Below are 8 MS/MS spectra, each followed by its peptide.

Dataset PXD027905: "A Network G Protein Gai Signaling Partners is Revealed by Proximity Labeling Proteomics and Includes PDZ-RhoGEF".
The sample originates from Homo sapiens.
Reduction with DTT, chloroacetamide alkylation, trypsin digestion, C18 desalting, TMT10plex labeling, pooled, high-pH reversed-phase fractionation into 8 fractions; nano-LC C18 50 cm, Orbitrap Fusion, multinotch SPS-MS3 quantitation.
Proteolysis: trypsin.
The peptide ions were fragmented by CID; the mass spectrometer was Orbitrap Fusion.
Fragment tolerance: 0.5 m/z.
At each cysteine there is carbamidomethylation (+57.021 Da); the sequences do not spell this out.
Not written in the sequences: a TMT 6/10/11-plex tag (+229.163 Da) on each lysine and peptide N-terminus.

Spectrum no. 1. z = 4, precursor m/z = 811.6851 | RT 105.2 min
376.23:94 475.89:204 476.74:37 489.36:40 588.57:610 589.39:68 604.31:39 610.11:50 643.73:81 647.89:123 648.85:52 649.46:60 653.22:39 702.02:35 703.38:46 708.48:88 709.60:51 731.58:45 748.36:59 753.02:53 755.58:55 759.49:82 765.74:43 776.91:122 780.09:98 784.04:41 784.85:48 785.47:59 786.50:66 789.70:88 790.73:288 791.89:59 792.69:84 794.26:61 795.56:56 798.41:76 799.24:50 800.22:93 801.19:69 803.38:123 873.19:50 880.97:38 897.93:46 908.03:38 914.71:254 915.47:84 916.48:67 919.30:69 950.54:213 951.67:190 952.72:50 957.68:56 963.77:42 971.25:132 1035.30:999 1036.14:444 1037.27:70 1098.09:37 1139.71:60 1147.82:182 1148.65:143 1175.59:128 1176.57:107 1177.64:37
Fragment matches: y_1+ +K at 376.23; y_2+ +I at 489.36; y_3+ +C at 649.46; y_6+ +PGF at 950.54; y_6++ at 475.89; y_8+ +PQ at 1175.59; y_8++ at 588.57; b_12++ at 800.22; b_14++ +TQ at 914.71; b_16++ +IQ at 1035.30; b_18++ +PQ at 1147.82; b_15++ or y_15-H2O++ at 971.25; y_8+ iso1 at 1176.57
First choice: ELQQAQTTRPESTQIQPQPGFCIK
Match probability: 90%
Not ruled out: nothing close
Monoisotopic mass: 3242.7123 Da
Precursor error: -0.3 ppm
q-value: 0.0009
Protein: PIH1 domain-containing protein 1 (PIH1D1, Q9NWS0)
Protein's organism: Homo sapiens
Order not fixed by the main ion series: E1-S12, T13-Q14, I15-Q16, P17-Q18, P19-F21

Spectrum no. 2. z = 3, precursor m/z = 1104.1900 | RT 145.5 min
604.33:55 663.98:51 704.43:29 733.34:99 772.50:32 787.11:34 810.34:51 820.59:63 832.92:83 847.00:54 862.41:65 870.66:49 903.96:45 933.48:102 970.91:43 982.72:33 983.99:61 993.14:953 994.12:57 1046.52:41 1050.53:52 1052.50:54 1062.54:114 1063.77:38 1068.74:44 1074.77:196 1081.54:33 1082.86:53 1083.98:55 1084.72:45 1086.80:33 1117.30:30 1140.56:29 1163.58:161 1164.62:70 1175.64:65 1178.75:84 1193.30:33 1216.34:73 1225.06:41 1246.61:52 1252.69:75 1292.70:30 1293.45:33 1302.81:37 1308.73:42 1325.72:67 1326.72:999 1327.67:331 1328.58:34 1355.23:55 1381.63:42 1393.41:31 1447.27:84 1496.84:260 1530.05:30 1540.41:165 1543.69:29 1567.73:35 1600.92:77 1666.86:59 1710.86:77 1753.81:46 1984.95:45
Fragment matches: y_5+ at 604.33; y_6+ +E at 733.34; y_7+ +E at 862.41; y_8+ +A at 933.48; y_9+ +E at 1062.54; y_10+ +L at 1175.64; y_11+ +A at 1246.61; y_14+ +PEA at 1543.69; y_14++ at 772.50; y_15+ +G at 1600.92; y_19+ at 1984.95; y_19++ at 993.14; y_20++ +Y at 1074.77; b_5+ at 820.59; b_7+ +DD at 1050.53; b_8+ +L at 1163.58; b_9+ +Y at 1326.72; b_13+ at 1710.86; b_18++ at 1068.74; b_21++ +LEA at 1225.06; b_24++ +EEW at 1447.27; b_25++ +V at 1496.84; b_26++ +S at 1540.41; y_19-H2O++ at 983.99; b_9-H2O+ at 1308.73; b_8+ iso1 at 1164.62; b_9+ iso1 at 1327.67
First choice: SDLFQDDLYPDTAGPEAALEAEEWVSGR
Match probability: 90%
Not ruled out: nothing close
Monoisotopic mass: 3309.5516 Da
Precursor error: -1.0 ppm
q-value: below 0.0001
Protein: Coronin-1B (CORO1B, Q9BR76)
Protein's organism: Homo sapiens
Order not fixed by the main ion series: S1-Q5, P10-A13, P15-A17, G27-R28

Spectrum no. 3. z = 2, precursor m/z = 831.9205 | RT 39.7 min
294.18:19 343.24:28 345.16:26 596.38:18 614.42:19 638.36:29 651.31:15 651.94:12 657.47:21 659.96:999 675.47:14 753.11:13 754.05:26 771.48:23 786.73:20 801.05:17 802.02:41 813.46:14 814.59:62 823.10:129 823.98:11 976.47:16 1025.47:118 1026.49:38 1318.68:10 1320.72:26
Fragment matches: y_3+ +APR at 343.24; y_9+ at 1025.47; y_11++ +HR at 659.96; b_1+ +D at 345.16; b_3+ +HR at 638.36; b_9+ at 1320.72; b_5-H2O+ at 814.59; p-H2O++ at 823.10; y_9+ iso1 at 1026.49
First choice: DHRPPCAQEAPR
Match probability: 90%
Not ruled out: nothing close
Monoisotopic mass: 1661.8259 Da
Precursor error: +0.3 ppm
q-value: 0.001
Protein: Sequestosome-1 (SQSTM1, Q13501)
Protein's organism: Homo sapiens
Order not fixed by the main ion series: H2-R3, P4-E9, A10-R12

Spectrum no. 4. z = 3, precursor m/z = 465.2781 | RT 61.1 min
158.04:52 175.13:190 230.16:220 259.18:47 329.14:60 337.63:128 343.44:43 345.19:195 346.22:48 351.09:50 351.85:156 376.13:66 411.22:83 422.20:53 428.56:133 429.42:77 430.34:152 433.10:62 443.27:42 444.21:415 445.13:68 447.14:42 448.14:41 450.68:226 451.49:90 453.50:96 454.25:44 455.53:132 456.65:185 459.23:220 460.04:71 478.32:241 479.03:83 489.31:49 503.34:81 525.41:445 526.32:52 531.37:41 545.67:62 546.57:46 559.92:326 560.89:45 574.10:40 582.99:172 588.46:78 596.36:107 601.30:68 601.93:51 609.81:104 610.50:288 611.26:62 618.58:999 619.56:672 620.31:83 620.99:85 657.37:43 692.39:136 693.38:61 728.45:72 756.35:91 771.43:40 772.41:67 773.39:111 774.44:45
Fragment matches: y_1+ +R at 175.13; y_6+ at 692.39; y_7++ +K at 525.41; b_1+ +D at 345.19; b_2++ +K at 351.85; b_5++ +PGV at 478.32; b_6++ +Y at 559.92; b_7++ +T at 610.50; y_2-NH3+ at 259.18; a_3+ at 771.43; y_6+ iso1 at 693.38
First choice: DKPGVYTR
Match probability: 98%
Not ruled out: nothing close
Monoisotopic mass: 1392.8131 Da
Precursor error: -0.4 ppm
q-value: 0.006
Order not fixed by the main ion series: P3-V5

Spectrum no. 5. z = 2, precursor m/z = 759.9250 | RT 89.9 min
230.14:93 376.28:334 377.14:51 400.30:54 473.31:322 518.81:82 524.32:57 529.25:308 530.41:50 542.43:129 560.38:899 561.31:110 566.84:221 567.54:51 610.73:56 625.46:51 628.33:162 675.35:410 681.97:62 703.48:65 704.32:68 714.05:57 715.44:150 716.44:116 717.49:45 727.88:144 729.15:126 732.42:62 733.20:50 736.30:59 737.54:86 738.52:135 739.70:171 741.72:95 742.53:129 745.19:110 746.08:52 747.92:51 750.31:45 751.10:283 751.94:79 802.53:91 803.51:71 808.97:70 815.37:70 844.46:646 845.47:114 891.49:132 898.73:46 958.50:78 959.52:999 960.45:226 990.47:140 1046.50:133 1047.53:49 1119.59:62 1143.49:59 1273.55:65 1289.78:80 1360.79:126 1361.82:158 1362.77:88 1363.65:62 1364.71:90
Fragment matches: y_1+ +K at 376.28; y_2+ +P at 473.31; y_3+ +S at 560.38; y_4+ +D at 675.35; y_6+ +TD at 891.49; y_7+ +V at 990.47; y_8+ +E at 1119.59; b_2+ +GL at 400.30; b_3+ +E at 529.25; b_4+ +V at 628.33; b_6+ +TD at 844.46; b_7+ +D at 959.52; b_8+ +S at 1046.50; b_9+ +P at 1143.49; y_3-H2O+ at 542.43; p-H2O++ at 751.10; y_1+ iso1 at 377.14; b_3+ iso1 at 530.41; y_3+ iso1 at 561.31; b_6+ iso1 at 845.47; b_7+ iso1 at 960.45; b_8+ iso1 at 1047.53
First choice: GLEVTDDSPK
Match probability: 99%
Not ruled out: nothing close
Monoisotopic mass: 1517.8343 Da
Precursor error: +0.8 ppm
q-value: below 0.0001
Protein: Alanine--tRNA ligase, cytoplasmic (AARS1, P49588)
Protein's organism: Homo sapiens
Order not fixed by the main ion series: G1-L2, T5-D6

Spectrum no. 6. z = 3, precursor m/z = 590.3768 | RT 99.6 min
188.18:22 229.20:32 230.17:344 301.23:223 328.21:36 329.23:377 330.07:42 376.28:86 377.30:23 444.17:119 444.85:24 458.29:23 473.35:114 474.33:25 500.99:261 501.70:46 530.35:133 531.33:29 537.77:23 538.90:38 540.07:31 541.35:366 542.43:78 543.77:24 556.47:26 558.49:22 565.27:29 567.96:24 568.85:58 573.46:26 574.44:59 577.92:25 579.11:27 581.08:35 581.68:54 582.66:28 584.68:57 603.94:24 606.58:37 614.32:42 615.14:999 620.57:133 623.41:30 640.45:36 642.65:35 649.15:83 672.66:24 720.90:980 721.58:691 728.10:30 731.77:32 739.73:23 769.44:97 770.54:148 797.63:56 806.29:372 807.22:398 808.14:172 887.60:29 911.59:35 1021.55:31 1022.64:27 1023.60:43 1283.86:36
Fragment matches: y_1+ +K at 376.28; y_2+ +P at 473.35; y_3+ +G at 530.35; y_4+ +K at 887.60; y_4++ at 444.17; y_5++ +I at 500.99; y_7++ +VE at 615.14; y_8++ +D at 672.66; y_9++ +P at 720.90; b_1+ +V at 329.23; b_3+ +PD at 541.35; b_5+ +VE at 769.44; b_7++ +IK at 620.57; b_8++ +G at 649.15; a_1+ at 301.23; y_1+ iso1 at 377.30; y_2+ iso1 at 474.33; y_3+ iso1 at 531.33; b_3+ iso1 at 542.43
First choice: VPDVEIKGPK
Match probability: 99%
Not ruled out: nothing close
Monoisotopic mass: 1768.1067 Da
Precursor error: +1.1 ppm
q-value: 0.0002
Protein: Neuroblast differentiation-associated protein AHNAK (AHNAK, Q09666)
Protein's organism: Homo sapiens
Order not fixed by the main ion series: V4-E5

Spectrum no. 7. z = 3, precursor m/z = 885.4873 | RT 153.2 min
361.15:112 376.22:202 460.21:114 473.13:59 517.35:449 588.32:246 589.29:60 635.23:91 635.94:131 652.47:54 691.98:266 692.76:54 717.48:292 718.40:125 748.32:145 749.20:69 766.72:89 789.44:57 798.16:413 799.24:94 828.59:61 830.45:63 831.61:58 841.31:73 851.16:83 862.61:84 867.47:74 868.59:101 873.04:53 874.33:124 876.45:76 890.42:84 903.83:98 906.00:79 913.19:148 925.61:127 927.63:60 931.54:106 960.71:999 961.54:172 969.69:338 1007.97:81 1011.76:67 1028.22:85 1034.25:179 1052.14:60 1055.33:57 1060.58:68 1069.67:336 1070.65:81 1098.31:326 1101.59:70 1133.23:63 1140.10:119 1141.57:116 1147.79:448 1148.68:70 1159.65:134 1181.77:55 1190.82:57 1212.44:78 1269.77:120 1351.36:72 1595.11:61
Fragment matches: y_3+ +EGR at 361.15; y_4+ +V at 460.21; y_5+ +G at 517.35; y_6+ +A at 588.32; y_7+ +E at 717.48; y_8+ +L at 830.45; y_9+ +T at 931.54; y_10+ +E at 1060.58; y_11+ +V at 1159.65; b_10+ at 1269.77; b_11++ +L at 691.98; b_12++ +L at 748.32; b_13+ +V at 1595.11; b_13++ at 798.16; b_14++ +E at 862.61; b_15++ +T at 913.19; b_16++ +L at 969.69; b_17++ +E at 1034.25; b_18++ +A at 1069.67; b_19++ +G at 1098.31; b_20++ +V at 1147.79; b_21++ +E at 1212.44; b_4-H2O+ at 652.47; b_16-H2O++ at 960.71; a_6+ at 828.59; y_6+ iso1 at 589.29; y_7+ iso1 at 718.40
First choice: LDVLEGENAVLLVETLEAGVEGR
Match probability: 99%
Not ruled out: nothing close
Monoisotopic mass: 2653.4377 Da
Precursor error: +0.9 ppm
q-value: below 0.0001
Protein: Obscurin-like protein 1 (OBSL1, O75147)
Protein's organism: Homo sapiens
Order not fixed by the main ion series: L1-V10, G22-R23

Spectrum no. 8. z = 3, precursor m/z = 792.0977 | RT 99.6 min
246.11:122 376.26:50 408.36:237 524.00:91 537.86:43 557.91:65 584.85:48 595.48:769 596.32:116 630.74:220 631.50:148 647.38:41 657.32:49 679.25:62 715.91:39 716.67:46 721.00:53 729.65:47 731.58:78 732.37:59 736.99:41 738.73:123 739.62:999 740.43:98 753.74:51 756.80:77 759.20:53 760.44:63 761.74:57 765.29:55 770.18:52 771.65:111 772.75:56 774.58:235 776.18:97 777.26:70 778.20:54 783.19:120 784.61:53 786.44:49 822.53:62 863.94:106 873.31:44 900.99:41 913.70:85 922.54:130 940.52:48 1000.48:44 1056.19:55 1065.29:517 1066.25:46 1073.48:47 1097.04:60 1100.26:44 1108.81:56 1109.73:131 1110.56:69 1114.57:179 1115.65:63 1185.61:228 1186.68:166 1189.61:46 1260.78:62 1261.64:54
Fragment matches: y_2+ +AR at 246.11; y_11+ at 1114.57; y_11++ at 557.91; y_12+ +A at 1185.61; b_3++ +IKD at 408.36; b_5++ +CV at 537.86; b_6+ +D at 1189.61; b_6++ at 595.48; b_7+ +A at 1260.78; b_7++ at 630.74; b_11++ at 822.53; b_13++ +TV at 922.54; b_16++ +LGD at 1065.29; y_10-NH3+ at 1000.48; b_12-H2O++ at 863.94; b_13-H2O++ at 913.70; y_11+ iso1 at 1115.65; y_12+ iso1 at 1186.68; b_7+ iso1 at 1261.64
First choice: IKDCVDAPTQGTVLGDAR
Match probability: 99%
Not ruled out: nothing close
Monoisotopic mass: 2373.2728 Da
Precursor error: -0.6 ppm
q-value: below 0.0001
Protein: Large neutral amino acids transporter small subunit 3 (SLC43A1, O75387)
Protein's organism: Homo sapiens
Order not fixed by the main ion series: I1-D3, C4-V5, P8-G11, T12-V13, L14-D16, A17-R18